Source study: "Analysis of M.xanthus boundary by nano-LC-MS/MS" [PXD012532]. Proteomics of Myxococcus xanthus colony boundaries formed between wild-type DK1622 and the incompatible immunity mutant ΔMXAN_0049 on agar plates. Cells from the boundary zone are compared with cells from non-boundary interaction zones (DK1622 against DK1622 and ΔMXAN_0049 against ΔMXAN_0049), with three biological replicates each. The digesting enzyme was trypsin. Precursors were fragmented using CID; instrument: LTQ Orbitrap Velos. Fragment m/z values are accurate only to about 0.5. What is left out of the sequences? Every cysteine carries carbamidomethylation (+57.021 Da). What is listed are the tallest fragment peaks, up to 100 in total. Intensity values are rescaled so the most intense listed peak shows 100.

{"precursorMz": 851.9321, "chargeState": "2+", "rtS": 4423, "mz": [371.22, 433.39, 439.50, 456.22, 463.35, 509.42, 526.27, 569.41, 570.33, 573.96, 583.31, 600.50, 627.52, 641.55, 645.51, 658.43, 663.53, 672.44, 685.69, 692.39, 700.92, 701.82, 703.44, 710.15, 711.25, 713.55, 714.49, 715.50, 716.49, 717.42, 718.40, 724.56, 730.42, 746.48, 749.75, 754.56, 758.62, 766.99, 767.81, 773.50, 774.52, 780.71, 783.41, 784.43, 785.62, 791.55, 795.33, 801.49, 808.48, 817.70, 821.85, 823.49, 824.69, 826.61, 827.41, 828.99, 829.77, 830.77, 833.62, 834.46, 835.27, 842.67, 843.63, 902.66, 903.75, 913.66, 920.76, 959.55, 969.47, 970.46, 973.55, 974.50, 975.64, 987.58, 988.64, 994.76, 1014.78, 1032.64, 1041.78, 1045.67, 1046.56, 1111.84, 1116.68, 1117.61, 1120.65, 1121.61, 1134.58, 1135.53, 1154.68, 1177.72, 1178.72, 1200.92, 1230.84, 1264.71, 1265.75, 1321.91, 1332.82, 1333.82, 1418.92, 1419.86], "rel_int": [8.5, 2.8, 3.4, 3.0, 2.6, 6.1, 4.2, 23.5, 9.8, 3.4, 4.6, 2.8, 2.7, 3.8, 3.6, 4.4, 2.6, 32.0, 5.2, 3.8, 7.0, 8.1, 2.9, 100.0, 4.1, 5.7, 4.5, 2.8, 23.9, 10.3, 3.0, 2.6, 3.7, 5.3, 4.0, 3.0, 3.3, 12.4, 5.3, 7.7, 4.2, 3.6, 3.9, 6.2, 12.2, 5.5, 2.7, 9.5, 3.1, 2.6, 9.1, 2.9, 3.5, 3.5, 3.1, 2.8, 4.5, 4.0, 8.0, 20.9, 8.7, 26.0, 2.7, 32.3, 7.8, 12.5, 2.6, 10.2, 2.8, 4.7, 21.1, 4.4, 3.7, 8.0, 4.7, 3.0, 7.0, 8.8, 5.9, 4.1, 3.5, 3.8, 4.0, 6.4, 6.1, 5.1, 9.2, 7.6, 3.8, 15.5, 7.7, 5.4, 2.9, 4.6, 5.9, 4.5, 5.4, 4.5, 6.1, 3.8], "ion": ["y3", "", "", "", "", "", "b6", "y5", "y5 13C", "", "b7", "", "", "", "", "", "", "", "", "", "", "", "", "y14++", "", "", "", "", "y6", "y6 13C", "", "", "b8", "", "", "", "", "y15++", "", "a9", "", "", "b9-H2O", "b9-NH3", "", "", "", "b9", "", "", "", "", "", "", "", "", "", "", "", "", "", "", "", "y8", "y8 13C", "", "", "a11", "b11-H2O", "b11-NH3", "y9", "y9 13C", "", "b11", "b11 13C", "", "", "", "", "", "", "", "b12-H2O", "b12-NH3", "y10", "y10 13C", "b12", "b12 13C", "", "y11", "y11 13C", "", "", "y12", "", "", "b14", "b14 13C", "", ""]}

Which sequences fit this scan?
LGNPGSGFAGEFPTPVR (secure, 99%)

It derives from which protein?
TonB-dependent transporter Oar (oar, P38370), residues 808 to 824; the same sequence is also encoded elsewhere (other genes: 1).

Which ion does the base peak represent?
That's y14++ at m/z 710.15, in other words the last 14 residues (PGSGFAGEFPTPVR), charge 2+.